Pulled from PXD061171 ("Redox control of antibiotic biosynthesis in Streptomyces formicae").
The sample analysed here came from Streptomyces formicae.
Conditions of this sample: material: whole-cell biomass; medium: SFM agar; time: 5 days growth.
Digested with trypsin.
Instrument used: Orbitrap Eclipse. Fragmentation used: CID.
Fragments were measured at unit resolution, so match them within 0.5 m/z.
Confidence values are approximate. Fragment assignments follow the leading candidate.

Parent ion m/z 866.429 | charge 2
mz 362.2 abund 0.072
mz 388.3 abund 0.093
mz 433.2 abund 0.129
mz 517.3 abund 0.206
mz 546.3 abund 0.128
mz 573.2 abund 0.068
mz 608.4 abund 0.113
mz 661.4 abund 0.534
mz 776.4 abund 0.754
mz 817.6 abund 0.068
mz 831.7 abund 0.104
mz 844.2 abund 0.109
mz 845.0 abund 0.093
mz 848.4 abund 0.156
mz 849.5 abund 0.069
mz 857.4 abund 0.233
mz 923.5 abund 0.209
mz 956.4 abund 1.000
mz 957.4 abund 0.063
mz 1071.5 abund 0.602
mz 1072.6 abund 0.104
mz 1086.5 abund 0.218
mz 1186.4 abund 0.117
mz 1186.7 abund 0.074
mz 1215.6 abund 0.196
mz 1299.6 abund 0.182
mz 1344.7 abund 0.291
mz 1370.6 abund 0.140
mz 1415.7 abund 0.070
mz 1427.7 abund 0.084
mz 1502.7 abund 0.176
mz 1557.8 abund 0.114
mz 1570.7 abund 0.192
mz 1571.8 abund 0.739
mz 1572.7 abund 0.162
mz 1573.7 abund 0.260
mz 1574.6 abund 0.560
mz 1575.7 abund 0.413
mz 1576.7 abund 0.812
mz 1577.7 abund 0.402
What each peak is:
362.2 b1
388.3 y4
433.2 b2
517.3 y5
546.3 b3
661.4 b4
776.4 b5
857.4 parent-18^2
923.5 b6
956.4 y8
957.4 y8 13C
1071.5 y9
1072.6 y9 13C
1086.5 b7
1186.4 y10
1215.6 b8
1299.6 y11
1344.7 b9
1370.6 y12
1415.7 b10
1557.8 b12
Possible sequences:
1) [TMTpro]-GALDDFYEEAAAR	99%
Modified residues: a TMTpro tag on the N-terminus
Molecular formula: C70[13C]7H115N17[15N]2O26
Matched intensity: 54%
Bond coverage: 11 of 12
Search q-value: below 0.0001
Protein: Cobalt-precorrin-2 C20-methyltransferase / Cobalt-precorrin-3b C17-methyltransferase (KY5_6084, A0A291QHM2)
Position in protein: 102-114
Stretches of unproven order: none